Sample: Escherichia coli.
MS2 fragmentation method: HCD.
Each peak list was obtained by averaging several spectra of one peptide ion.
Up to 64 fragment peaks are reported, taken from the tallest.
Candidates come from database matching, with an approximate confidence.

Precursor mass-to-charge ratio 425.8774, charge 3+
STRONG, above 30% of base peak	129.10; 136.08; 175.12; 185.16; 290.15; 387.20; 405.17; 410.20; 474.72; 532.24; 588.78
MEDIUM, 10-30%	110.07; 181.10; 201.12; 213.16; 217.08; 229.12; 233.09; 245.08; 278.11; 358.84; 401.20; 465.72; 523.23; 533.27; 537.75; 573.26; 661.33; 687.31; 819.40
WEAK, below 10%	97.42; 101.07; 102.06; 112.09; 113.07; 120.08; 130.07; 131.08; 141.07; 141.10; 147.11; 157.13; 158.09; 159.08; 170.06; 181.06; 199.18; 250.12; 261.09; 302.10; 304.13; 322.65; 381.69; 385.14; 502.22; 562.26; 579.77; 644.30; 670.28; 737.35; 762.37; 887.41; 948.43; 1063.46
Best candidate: VLDEGTQKN[+0.9840]DR
Reliability: 99%
Modifications: deamidation on N9
Chemical formula: C51H86N16O22
Cleavages seen: 10 of 10
Protein: Thymidylate synthase (thyA, P0A884)
Location: 11-21
Matched peaks:
  101.07 Imm-Q
  102.06 Imm-E
  112.09 Imm-R-NH3
  131.08 GT-CO internal
  141.07 GT-H2O internal
  158.09 y1-NH3
  159.08 GT internal
  175.12 y1
  185.16 a2
  201.12 LD-CO internal
  213.16 b2
  217.08 DE-CO internal
  229.12 LD internal
  245.08 DE internal
  290.15 y2
  302.10 DEG internal
  322.65 y5-NH3 2+
  381.69 y6 2+
  401.20 y7-H2O 2+
  405.17 y3
  410.20 y7 2+
  465.72 y8-H2O 2+
  474.72 y8 2+
  523.23 y9-H2O 2+
  532.24 y9 2+
  533.27 y4
  579.77 y10-H2O 2+
  588.78 y10 2+
  644.30 y5-NH3
  661.33 y5
  762.37 y6
  819.40 y7
  948.43 y8
  1063.46 y9